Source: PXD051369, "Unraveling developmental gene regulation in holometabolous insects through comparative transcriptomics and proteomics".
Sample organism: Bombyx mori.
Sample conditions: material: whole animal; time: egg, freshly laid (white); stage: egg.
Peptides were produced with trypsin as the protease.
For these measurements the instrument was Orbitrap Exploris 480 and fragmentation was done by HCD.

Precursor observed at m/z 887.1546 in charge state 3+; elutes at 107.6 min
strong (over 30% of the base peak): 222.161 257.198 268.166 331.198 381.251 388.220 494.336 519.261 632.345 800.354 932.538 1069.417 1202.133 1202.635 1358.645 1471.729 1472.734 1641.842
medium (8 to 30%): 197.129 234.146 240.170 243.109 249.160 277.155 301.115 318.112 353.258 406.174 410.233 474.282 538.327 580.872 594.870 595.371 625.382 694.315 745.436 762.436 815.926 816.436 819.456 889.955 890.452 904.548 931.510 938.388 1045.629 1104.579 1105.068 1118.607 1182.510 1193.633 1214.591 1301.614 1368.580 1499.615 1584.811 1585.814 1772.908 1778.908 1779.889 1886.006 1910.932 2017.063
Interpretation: KKPVALLMHGLLGSAD(-h2o)DWLLMGPSK
How sure: 45%
Not ruled out: KKPVALLMHGLLGSADD(-h2o)WLLMGPSK, probability 45%; something else, probability 10%
Taxon: Bombyx mori; Precursor neutral mass: 2658.442 Da
Peak labels under the best match:
234.146 y2
331.198 y3
388.220 y4
519.261 y5
632.345 y6
745.436 y7
931.510 y8
1214.591 y11
1301.614 y12
1358.645 y13
1471.729 y14
1584.811 y15
1641.842 y16
1778.908 y17
889.955 y17++
1202.133 y23++
257.198 b2
538.327 b10++
594.870 b11++
240.170 b2-NH3
197.129 internal-PV
268.166 internal-PVA
381.251 internal-PVAL
494.336 internal-PVALL
595.371 b11++ iso1
890.452 y17++ iso1
1202.635 y23++ iso1
1472.734 y14 iso1
1585.814 y15 iso1